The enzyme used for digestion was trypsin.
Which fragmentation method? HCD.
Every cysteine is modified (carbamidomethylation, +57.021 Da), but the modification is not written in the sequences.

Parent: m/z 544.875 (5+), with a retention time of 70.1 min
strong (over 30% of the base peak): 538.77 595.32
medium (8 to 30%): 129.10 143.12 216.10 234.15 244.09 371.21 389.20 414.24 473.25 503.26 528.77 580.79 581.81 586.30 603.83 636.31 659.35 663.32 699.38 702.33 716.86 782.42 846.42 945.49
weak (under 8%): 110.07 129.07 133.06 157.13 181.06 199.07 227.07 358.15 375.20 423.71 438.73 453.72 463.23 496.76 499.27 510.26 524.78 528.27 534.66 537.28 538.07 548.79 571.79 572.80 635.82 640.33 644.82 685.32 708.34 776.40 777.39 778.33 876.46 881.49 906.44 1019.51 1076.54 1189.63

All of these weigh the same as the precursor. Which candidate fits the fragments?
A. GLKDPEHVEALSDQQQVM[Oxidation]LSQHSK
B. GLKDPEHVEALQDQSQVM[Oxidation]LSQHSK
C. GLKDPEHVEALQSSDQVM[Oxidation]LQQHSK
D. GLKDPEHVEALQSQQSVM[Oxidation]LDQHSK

(B)

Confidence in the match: confident
Assigned peaks:
mz,ion
234.15,y(2)
371.21,y(3)
499.27,y(4)
586.30,y(5)
699.38,y(6)
846.42,y(7)
423.71,y(7)++
945.49,y(8)
473.25,y(8)++
537.28,y(9)++
580.79,y(10)++
644.82,y(11)++
702.33,y(12)++
414.24,b(4)
640.33,b(6)
777.39,b(7)
389.20,b(7)++
876.46,b(8)
438.73,b(8)++
503.26,b(9)++
1076.54,b(10)
538.77,b(10)++
1189.63,b(11)
595.32,b(11)++
659.35,b(12)++
716.86,b(13)++
129.10,y(1)-H2O
782.42,y(7)-CH4SO
881.49,y(8)-CH4SO
528.27,y(9)-H2O++
528.77,y(9)-NH3++
548.79,y(10)-CH4SO++
571.79,y(10)-H2O++
635.82,y(11)-H2O++
636.31,y(11)-NH3++
708.34,b(13)-NH3++
143.12,a(2)
216.10,internal QS
244.09,internal QD
463.23,internal PEHV
663.32,internal PEHVEA
110.07,imm(H)